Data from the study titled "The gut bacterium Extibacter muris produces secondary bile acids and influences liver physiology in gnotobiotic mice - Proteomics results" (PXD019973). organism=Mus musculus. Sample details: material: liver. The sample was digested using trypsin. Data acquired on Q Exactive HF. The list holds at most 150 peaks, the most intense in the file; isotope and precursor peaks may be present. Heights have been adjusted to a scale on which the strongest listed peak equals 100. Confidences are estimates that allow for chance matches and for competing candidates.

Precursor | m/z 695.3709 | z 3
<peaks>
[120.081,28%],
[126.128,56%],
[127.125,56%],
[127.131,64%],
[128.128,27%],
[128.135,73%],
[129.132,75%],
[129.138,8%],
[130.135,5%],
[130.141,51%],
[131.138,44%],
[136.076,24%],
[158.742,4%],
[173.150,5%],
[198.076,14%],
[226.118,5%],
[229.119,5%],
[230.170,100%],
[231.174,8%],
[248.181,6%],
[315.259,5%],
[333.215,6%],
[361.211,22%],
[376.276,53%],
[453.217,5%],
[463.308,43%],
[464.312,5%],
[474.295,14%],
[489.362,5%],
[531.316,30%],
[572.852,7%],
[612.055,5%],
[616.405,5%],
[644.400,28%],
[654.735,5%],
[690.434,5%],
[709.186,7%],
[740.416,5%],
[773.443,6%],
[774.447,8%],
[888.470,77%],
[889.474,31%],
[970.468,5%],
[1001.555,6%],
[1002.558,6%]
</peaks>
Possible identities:
1. [+229.1629]-MIGLEDLIDDNYSK[+229.1629]	0.99
Precursor error: -0.2 ppm
Share of listed intensity explained: 89%
Source protein: FGGY carbohydrate kinase domain-containing protein (Fggy, A2AJL3)
Protein positions: 210-223
Species: Mus musculus
Peak identities: {"126.128": "reporter ion", "127.125": "reporter ion", "127.131": "reporter ion", "128.128": "reporter ion", "128.135": "reporter ion", "129.132": "reporter ion", "129.138": "reporter ion", "130.135": "reporter ion", "130.141": "reporter ion", "131.138": "reporter ion", "136.076": "imm(Y)", "229.119": "internal DL", "230.170": "cleaved tag", "231.174": "cleaved tag isotope", "333.215": "a1+", "361.211": "b1+", "376.276": "y1+", "463.308": "y2+", "464.312": "y2+ isotope", "474.295": "b2+", "531.316": "b3+", "616.405": "a4+", "644.400": "b4+", "740.416": "y4+", "773.443": "b5+", "888.470": "b6+", "889.474": "b6+ isotope", "970.468": "y6+", "1001.555": "b7+", "1002.558": "b7+ isotope"}